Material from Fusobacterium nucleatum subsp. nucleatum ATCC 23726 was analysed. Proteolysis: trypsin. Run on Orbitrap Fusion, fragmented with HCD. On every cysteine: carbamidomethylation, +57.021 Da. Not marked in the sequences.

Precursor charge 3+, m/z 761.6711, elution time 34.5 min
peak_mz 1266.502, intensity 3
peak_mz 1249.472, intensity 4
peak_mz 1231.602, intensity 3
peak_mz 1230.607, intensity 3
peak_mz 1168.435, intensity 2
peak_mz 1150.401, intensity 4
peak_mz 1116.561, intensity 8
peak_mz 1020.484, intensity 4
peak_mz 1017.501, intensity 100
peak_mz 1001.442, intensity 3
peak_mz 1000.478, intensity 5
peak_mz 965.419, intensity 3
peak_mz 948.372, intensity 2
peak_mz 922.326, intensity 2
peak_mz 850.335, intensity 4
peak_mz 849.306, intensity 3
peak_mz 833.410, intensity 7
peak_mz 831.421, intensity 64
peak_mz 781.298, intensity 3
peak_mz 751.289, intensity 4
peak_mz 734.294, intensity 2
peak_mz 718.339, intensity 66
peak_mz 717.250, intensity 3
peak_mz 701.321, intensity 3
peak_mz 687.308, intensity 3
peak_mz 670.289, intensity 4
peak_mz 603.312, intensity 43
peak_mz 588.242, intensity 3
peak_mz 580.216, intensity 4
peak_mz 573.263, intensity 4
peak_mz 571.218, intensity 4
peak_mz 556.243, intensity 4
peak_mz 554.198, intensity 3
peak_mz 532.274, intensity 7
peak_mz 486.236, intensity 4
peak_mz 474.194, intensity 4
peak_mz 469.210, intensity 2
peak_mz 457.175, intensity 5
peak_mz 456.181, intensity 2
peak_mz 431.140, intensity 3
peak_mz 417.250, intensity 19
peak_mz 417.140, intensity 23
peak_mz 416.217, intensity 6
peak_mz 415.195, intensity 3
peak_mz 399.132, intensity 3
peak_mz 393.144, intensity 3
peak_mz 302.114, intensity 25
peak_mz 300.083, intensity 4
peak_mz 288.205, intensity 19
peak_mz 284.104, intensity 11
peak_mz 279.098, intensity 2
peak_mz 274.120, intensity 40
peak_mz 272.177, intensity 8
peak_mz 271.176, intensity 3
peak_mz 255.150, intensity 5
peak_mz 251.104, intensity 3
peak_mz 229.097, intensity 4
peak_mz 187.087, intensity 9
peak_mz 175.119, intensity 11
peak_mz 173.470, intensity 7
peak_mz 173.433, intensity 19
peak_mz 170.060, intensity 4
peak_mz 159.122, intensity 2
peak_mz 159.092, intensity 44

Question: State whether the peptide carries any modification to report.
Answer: None to report.

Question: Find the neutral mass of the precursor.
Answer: Subtract 1.00728 from the m/z and multiply the result by 3: 2281.991 Da.

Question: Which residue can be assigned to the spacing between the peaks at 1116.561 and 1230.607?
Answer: The gap equals 114.046 and corresponds to asparagine (N), which has a residue mass of 114.043.

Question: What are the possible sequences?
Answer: DWDYNSGTNNVWLDADELR - confident, 99%

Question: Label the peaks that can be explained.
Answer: 175.119 -> y1 | 288.205 -> y2 | 417.250 -> y3 | 532.274 -> y4 | 603.312 -> y5 | 718.339 -> y6 | 831.421 -> y7 | 416.217 -> y7 2+ | 1017.501 -> y8 | 1116.561 -> y9 | 1230.607 -> y10 | 302.114 -> b2 | 417.140 -> b3 | 1266.502 -> b11 | 271.176 -> y2-NH3 | 701.321 -> y6-NH3 | 1000.478 -> y8-NH3 | 284.104 -> b2-H2O | 399.132 -> b3-H2O | 922.326 -> b8-NH3 | 1150.401 -> b10-NH3 | 1249.472 -> b11-NH3 | 274.120 -> a2 | 251.104 -> internal DY-CO | 279.098 -> internal DY | 393.144 -> internal DYN | 415.195 -> internal WLD | 431.140 -> internal DADE | 486.236 -> internal WLDA | 159.092 -> W immonium | 1231.602 -> y10 isotope

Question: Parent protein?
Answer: UDP-N-acetylglucosamine 4,6-dehydratase (pseB, D5RFG3), residues 308 to 326.